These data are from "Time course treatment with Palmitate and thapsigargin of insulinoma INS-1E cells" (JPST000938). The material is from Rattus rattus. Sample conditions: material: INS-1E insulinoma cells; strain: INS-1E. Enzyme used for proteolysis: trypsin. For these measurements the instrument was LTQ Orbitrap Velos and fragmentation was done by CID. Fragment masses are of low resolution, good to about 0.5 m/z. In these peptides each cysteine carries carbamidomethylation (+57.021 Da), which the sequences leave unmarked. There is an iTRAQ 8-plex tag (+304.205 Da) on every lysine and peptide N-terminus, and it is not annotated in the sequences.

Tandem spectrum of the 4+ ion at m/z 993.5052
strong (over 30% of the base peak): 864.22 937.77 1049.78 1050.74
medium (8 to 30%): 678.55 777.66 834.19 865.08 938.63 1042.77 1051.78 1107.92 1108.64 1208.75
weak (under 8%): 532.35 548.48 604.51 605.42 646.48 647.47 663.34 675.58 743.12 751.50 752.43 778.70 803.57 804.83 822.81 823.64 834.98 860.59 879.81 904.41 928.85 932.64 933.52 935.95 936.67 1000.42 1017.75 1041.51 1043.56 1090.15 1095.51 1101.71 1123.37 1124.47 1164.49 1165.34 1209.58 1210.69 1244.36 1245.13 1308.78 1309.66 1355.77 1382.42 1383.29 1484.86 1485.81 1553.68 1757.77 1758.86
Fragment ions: y15++ 937.77, b15++ 1049.78, y14++ 864.22, y18++ 1107.92, b8 1208.75, b9++ 678.55, b8 M+1 1209.58, b6 932.64, b7 1095.51, y20++ 1244.36, b3 604.51, y5 646.48, b4 675.58, b9 1355.77, b5 803.57, b6 M+1 933.52, y9 1101.71, y22++ 1382.42, y7 860.59, b10 1484.86, y21++ 1308.78, b3 M+1 605.42, b10 M+1 1485.81, y4 532.35
Ranked matches:
1. DALAQEYLM[Oxidation]ECIIQVFPDEFHLQTLNPFLR (99%)
Elemental formula: C174[13C]7H276N43[15N]O52S2; Calculated mass: 3969.9952 Da; Error: -0.9 ppm; Share of listed intensity explained: 55%; Bond coverage: 15 of 29; Observed mass: 3969.992 Da; Order not fixed by the main ion series: D1-L3, C11-I12, I13-V15, P17-H21, L22-Q23, T24-L25, P27-R30